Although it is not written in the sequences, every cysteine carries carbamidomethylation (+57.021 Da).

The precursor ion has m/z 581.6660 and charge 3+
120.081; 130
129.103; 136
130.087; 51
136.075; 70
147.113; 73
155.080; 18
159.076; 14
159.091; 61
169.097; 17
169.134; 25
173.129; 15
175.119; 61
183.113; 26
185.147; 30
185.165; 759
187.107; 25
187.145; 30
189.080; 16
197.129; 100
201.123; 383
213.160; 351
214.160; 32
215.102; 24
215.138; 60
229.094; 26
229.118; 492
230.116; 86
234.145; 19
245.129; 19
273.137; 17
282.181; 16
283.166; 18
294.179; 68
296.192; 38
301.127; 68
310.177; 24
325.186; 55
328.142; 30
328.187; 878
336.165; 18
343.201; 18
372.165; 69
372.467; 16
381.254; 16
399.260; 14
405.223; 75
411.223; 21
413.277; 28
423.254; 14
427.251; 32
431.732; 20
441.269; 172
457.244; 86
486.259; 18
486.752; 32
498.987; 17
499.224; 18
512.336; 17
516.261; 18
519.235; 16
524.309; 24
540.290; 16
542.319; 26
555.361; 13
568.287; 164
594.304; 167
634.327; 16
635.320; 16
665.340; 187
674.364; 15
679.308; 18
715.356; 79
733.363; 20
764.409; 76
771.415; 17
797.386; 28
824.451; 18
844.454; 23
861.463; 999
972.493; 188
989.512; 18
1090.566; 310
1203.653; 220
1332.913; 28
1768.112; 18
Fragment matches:
* 147.113 = y1
* 294.179 = y2
* 457.244 = y3
* 594.304 = y4
* 665.340 = y5
* 764.409 = y6
* 861.463 = y7
* 989.512 = y8
* 1090.566 = y9
* 1203.653 = y10
* 213.160 = b2
* 328.187 = b3
* 441.269 = b4
* 129.103 = y1-H2O
* 130.087 = y1-NH3
* 972.493 = y8-NH3
* 486.752 = y8-NH3 2+
* 310.177 = b3-H2O
* 185.165 = a2
* 413.277 = a4
* 169.134 = int PV-CO
* 187.107 = int VD-CO
* 187.145 = int LT-CO
* 197.129 = int PV
* 201.123 = int DL-CO
* 215.102 = int VD
* 215.138 = int LT
* 229.118 = int DL
* 273.137 = int HY-CO
* 301.127 = int HY
* 325.186 = int QPV
* 372.165 = int AHY
* 405.223 = int PVAH
* 519.235 = int AHYF
* 568.287 = int PVAHY
* 715.356 = int PVAHYF
* 120.081 = imm. F
* 136.075 = imm. Y
Likeliest peptide: IVDLVLTQPVAHYFK 99%
PTMs: none
Molecular formula: C84H131N19O21
Calculated mass: 1741.9767 Da
Error: -0.3 ppm
Matched intensity: 86%
Cleavages seen: 13 of 14
Organism: Verticillium dahliae
Precursor neutral mass: 1741.976 Da

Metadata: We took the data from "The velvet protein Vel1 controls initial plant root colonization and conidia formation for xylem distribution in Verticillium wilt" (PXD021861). The origin of the sample is Verticillium dahliae JR2. Sample details: strain: JR2; material: mycelium; medium: potato dextrose medium; time: 72 h growth; extract: GFP-Trap affinity pull-down. Protein digestion was performed with trypsin. Spectrometer: Q Exactive HF. Fragments with a clear isotope pattern were recalculated as singly charged ions.